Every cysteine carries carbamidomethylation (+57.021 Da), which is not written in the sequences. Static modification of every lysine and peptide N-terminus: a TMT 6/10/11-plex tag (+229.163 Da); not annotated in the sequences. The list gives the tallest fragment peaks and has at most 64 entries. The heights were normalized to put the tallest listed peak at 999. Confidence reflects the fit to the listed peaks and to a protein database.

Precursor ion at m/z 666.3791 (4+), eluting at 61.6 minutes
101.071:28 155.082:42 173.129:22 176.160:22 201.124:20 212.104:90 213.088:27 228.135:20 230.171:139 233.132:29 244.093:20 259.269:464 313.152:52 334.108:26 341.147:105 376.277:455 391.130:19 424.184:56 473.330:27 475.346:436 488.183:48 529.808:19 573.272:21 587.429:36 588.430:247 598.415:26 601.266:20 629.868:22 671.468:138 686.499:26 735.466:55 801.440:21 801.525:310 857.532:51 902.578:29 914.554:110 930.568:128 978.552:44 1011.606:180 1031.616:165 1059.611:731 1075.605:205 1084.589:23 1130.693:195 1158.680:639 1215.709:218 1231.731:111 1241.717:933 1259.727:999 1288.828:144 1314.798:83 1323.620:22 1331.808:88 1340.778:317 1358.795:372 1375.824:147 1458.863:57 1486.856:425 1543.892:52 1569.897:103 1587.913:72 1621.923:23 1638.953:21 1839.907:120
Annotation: 376.277: y1 +K | 475.346: y2 +V | 588.430: y3 +L | 735.466: y4 +M[Oxidation] | 978.552: y7 +GGE | 1075.605: y8 +P | 587.429: b1 +K | 686.499: b2 +V | 801.525: b3 +D | 930.568: b4 +E | 1059.611: b5 +E | 1158.680: b6 +V | 1259.727: b7 +T | 1358.795: b8 +V | 1486.856: b9 +Q | 1587.913: b10 +T | 671.468: y4-CH4SO | 857.532: y6-CH4SO | 914.554: y7-CH4SO | 1011.606: y8-CH4SO | 1241.717: b7-H2O | 1340.778: b8-H2O | 1569.897: b10-H2O | 902.578: a4 | 1031.616: a5 | 1231.731: a7 | 1458.863: a9 | 155.082: internal PG | 173.129: internal VT-CO | 201.124: internal VT | 212.104: internal PGG | 228.135: internal VQ | 244.093: internal GGE | 313.152: internal TPGG | 334.108: internal GEM[Oxidation] | 341.147: internal PGGE | 391.130: internal GGEM[Oxidation] | 488.183: internal PGGEM[Oxidation] | 601.266: internal PGGEM[Oxidation]L | 101.071: Imm-Q | 230.171: cleaved tag
Best candidate: KVDEEVTVQTPGGEM[Oxidation]LVK
Assignment confidence: firm
Theoretical neutral mass: 2661.4868 Da; Share of listed intensity explained: 81%; Protein: Transcription elongation factor GreA (greA, P80240); Neutral mass: 2661.487 Da; Order taken from the database: G12-E14

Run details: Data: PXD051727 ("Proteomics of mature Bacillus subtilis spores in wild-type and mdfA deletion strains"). Organism of origin: Bacillus subtilis PY79. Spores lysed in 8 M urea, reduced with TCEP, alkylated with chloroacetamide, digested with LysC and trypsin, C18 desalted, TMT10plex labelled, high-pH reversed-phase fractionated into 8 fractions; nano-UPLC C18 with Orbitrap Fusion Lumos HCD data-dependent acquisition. The digesting enzyme was trypsin.